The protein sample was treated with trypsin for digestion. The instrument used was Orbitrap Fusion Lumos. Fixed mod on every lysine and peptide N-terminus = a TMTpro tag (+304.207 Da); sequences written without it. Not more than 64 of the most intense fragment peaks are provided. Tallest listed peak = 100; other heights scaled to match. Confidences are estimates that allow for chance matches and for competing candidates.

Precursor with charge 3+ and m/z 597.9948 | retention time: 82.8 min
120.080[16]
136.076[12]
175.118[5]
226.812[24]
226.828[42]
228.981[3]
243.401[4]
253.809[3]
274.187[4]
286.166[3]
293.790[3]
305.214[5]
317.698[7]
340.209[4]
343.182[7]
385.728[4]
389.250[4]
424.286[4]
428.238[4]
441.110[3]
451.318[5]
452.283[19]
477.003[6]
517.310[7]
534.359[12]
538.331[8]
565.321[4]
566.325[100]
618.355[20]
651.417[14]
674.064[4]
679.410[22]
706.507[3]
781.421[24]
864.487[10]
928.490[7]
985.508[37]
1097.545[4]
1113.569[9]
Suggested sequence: FNIQGFYTQTLR 99%
Modifications: only the fixed ones
Elemental formula: C77[13C]7H127N19[15N]2O22
Calculated monoisotopic mass: 1790.9640 Da
Mass error: -0.8 ppm
Matched intensity: 68%
Cleavages seen: 10 of 11
Order taken from the database: T10-L11
Identified fragments: 120.08 (immonium F), 136.08 (immonium Y), 175.12 (y1), 305.21 (whole tag), 389.25 (y3), 424.29 (a1), 452.28 (b1), 517.31 (y4), 538.33 (a2), 566.33 (b2), 618.36 (y5), 651.42 (a3), 679.41 (b3), 781.42 (y6), 864.49 (b5), 928.49 (y7), 985.51 (y8), 1113.57 (y9)